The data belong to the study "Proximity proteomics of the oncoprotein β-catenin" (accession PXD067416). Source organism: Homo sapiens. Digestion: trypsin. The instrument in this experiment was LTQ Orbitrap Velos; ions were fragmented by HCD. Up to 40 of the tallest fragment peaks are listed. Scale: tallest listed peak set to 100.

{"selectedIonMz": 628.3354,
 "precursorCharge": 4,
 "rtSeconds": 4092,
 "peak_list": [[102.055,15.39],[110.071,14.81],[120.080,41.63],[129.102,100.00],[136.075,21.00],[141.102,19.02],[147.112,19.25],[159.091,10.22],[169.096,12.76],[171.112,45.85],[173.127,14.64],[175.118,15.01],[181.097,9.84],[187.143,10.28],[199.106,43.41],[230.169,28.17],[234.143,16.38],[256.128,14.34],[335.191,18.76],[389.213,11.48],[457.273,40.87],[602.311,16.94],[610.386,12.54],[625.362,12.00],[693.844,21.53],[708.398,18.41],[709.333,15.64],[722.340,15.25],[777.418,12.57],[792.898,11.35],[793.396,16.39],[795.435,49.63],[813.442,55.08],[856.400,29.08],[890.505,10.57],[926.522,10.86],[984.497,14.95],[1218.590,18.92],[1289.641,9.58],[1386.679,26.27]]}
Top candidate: KQSLPATSIPTPASFKFGTSETSK
Match confidence: 0.99
Mods: none | Precursor error: +2.4 ppm | Matched intensity: 80% | From protein: E3 SUMO-protein ligase RanBP2 (RANBP2, P49792) | Organism: Homo sapiens | Neutral mass: 2509.312 Da
Fragment annotation: Imm-E 102.06, b2-H2O^2+ 120.08, y1-H2O 129.10, int. PA-CO 141.10, y1 147.11, y3-H2O^2+ 159.09, int. PA 169.10, int. PT-CO 171.11, int. PT-H2O 181.10, int. PT 199.11, y2 234.14, int. PAS 256.13, y3 335.19, b4 457.27, b6 625.36, y13^2+ 693.84, b7-H2O 708.40, y7 709.33, y15^2+ 792.90, y15^2+ isotope 793.40, b8-H2O 795.44, b8 813.44, y8 856.40, b9 926.52, y9 984.50, y11 1218.59, y12 1289.64, y13 1386.68